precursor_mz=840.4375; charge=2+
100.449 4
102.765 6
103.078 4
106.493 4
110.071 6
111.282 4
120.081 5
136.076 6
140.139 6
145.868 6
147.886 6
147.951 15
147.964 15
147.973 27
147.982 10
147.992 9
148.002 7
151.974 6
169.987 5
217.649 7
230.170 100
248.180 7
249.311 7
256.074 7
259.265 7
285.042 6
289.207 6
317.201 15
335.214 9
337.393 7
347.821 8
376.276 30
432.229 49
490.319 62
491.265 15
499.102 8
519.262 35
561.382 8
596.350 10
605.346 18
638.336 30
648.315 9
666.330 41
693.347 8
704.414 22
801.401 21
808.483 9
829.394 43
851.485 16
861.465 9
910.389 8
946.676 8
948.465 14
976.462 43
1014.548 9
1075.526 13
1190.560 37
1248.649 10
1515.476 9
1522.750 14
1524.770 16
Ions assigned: 376.28: y1, 490.32: y2, 605.35: y3, 704.41: y4, 851.49: y5, 1014.55: y6, 1248.65: y8, 317.20: b1, 432.23: b2, 519.26: b3, 666.33: b4, 829.39: b5, 976.46: b6, 1075.53: b7, 1190.56: b8, 648.32: b4-H2O, 289.21: a1, 491.27: a3, 638.34: a4, 801.40: a5, 948.47: a6, 120.08: immonium F, 136.08: immonium Y, 230.17: whole tag
Shortlist:
1. (+229.16)-SDSFYFVDNK(+229.16) (99%)
Mods: a TMT 6/10/11-plex tag on the N-terminus and a TMT 6/10/11-plex tag on K10; Theoretical neutral mass: 1678.8608 Da; Matched intensity: 67%; Bonds covered: 9 of 9; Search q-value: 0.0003; Neutral mass: 1678.860 Da

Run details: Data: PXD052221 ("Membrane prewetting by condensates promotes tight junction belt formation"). The sample is from Canis lupus familiaris. The protease used was trypsin. Measured on Orbitrap Fusion Lumos.